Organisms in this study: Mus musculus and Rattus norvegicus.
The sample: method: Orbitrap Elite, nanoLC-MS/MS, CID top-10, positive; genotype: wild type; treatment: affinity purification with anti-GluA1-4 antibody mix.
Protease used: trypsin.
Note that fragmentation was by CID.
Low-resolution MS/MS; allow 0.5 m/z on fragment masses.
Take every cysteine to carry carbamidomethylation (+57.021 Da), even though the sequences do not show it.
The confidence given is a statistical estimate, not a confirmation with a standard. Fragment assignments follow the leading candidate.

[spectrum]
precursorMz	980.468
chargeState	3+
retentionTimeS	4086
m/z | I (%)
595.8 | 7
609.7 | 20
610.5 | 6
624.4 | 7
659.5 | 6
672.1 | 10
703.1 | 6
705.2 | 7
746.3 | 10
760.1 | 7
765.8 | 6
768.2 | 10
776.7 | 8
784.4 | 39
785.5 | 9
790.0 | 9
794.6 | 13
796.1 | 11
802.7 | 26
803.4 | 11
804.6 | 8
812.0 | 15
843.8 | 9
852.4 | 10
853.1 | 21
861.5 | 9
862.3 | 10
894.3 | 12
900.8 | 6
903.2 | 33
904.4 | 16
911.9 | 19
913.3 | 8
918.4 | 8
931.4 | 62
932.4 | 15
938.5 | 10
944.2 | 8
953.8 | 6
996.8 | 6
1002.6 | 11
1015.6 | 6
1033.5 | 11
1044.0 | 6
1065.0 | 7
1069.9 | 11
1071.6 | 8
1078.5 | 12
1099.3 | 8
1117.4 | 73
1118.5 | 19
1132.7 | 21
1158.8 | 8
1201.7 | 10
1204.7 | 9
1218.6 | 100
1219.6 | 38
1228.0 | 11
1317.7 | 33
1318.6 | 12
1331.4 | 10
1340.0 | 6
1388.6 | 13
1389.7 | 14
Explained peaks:
ion	m/z
y10	1218.6
y9	1117.4
y7	931.4
y6	784.4
y10 iso1	1219.6
b17-H2O 2+ or y24-H2O 3+	903.2
b12 or y11	1317.7
b10	1132.7
b17 2+	911.9
y9 iso1	1118.5
y14 2+ or b15 2+	812.0
y7 iso1	932.4
y12 iso1	1389.7
y12	1388.6
b20 2+	1078.5
b9	1033.5
b16 2+	861.5
y6 iso1	785.5
y7-H2O	913.3
b21 2+	1158.8
y5	624.4
y17 2+	953.8
b13 2+	703.1
Matches:
1) LTPHIDNLEVANSFAVTN(+0.98)AFCSQFSR (prob. 98%)
PTMs: deamidation on N18 | Formula: C129H195N35O42S | Calculated mass: 2938.3920 Da | Explained intensity: 59% | Bond coverage: 9 of 25 | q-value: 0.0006 | Measured neutral mass: 2938.382 Da